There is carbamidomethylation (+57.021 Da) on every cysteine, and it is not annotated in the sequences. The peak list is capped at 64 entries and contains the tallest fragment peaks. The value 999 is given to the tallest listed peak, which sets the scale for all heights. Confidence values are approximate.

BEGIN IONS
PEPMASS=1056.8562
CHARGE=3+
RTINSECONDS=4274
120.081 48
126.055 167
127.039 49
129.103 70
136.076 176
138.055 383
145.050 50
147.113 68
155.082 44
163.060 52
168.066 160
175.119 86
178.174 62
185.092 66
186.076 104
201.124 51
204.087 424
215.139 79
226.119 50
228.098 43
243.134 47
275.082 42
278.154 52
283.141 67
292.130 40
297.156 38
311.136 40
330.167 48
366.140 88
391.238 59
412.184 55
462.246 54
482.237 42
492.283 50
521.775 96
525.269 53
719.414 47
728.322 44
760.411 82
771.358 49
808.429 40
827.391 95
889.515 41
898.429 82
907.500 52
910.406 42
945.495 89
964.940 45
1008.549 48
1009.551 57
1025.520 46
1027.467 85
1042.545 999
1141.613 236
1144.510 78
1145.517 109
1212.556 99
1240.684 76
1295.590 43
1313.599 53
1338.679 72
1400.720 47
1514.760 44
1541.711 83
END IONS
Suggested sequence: IESSSSHVAEGQTLDLNCVVPGQAQVTWR
Probability: 0.99
Modifications: only the fixed ones | Calculated mass: 3167.5306 Da | Precursor error: +5.1 ppm | Intensity explained: 49% | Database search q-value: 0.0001 | Source protein: Basement membrane-specific heparan sulfate proteoglycan core protein (Hspg2, E9PZ16) | Residues: 2155-2183 | Precursor neutral mass: 3167.547 Da
Ions assigned: 1042.55 y9; 1141.61 y10; 1212.56 b12; 521.78 y9++; 827.39 b8; 945.50 y8; 175.12 y1; 1027.47 b10; 1541.71 b15; 898.43 b9; 760.41 y6; 215.14 a2; 1240.68 y11; 283.14 internal PGQ; 462.25 y3; 1313.60 b13; 201.12 internal VT; 771.36 b15++; 330.17 b3; 243.13 b2; 1400.72 y12; 1025.52 y9-NH3; 964.94 b18++; 155.08 internal PG; 1514.76 y13; 728.32 b7; 1295.59 b13-H2O; 275.08 internal NC; 482.24 internal PGQAQ

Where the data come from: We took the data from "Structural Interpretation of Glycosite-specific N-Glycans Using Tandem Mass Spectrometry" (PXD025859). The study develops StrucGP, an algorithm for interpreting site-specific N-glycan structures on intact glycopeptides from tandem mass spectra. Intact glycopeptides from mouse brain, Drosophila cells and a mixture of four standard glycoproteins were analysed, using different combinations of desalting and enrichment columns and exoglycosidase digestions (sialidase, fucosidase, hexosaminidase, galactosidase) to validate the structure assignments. Experimental condition: organism: Mus musculus; material: brain; treatment: hexosaminidase. Digestion was done with trypsin. Instrument = Orbitrap Fusion Lumos; fragmentation = HCD.